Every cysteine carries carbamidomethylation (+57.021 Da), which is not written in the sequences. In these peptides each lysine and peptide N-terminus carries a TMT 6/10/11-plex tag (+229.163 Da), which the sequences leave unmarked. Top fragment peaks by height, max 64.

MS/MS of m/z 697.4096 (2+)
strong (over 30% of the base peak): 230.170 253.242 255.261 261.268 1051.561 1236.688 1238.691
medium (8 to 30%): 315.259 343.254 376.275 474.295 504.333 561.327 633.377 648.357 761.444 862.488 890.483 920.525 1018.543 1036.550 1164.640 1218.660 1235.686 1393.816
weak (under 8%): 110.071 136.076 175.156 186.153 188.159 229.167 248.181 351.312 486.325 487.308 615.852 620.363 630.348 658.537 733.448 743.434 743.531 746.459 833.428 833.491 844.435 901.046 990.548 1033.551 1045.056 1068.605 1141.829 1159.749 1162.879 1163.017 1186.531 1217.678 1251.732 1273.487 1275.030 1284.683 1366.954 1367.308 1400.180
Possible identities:
* IMSSLEQK 99%
Theoretical neutral mass: 1392.8052 Da
Precursor error: -0.4 ppm
Bond coverage: 7 of 7
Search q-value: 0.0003
From protein: 14-3-3 protein epsilon (MGAL_10B038779, A0A8B6GKK5)
Organism: Mytilus galloprovincialis
Stretches of unproven order: none
Annotation:
- intact tag, 230.170
- a(1), 315.259
- b(1), 343.254
- y(1), 376.275
- b(2), 474.295
- y(2)-H2O, 486.325
- y(2)-NH3, 487.308
- y(2), 504.333
- b(3), 561.327
- a(4), 620.363
- b(4)-H2O, 630.348
- y(3), 633.377
- b(4), 648.357
- a(5), 733.448
- b(5)-H2O, 743.434
- y(4), 746.459
- b(5), 761.444
- y(5), 833.491
- a(6), 862.488
- b(6), 890.483
- y(6), 920.525
- a(7), 990.548
- b(7), 1018.543
- y(7)-H2O, 1033.551
- y(7), 1051.561
- parent, 1393.816

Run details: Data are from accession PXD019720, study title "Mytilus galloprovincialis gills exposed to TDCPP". Organism of origin: Mytilus galloprovincialis. Sample details: run type: fraction series; material: gills; mixed conditions: control, solvent control (acetone) and TDCPP 10 µg/L at 7 and 28 days; extract: high pH reversed-phase peptide fraction; fraction: fraction 6. Proteolysis was carried out with trypsin. Instrument of acquisition: LTQ Orbitrap Elite.